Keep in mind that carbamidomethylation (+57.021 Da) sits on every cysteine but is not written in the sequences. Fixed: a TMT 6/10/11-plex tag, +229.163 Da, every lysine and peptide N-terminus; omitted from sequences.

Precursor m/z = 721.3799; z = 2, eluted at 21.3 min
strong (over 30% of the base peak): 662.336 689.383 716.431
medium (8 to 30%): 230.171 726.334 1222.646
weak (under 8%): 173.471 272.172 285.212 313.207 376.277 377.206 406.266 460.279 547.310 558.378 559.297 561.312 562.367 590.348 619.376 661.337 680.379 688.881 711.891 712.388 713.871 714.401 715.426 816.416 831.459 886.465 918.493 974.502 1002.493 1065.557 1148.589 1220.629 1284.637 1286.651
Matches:
* M(ox)FSDPGWK: 0.99
Mods: oxidation on M1 | Chemical formula: C61[13C]8H102N12[15N]2O17S | Monoisotopic mass: 1440.7477 Da | Error: -1.7 ppm | Matched intensity: 77%
Annotation:
689.383  p-CH4SO++
716.431  y4
662.336  b4-CH4SO
726.334  b4
230.171  whole tag
376.277  y1
1065.557  y7
377.206  b1
831.459  y5
918.493  y6
619.376  y3
1002.493  b7-CH4SO
547.310  b3-CH4SO
460.279  b2-CH4SO
816.416  b6-CH4SO

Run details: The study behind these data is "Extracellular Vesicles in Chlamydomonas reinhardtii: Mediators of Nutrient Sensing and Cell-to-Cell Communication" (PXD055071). The material is from Chlamydomonas reinhardtii. Experimental condition: material: extracellular vesicles from culture medium. Enzyme: trypsin. Instrument: Orbitrap Fusion (fragmentation by HCD).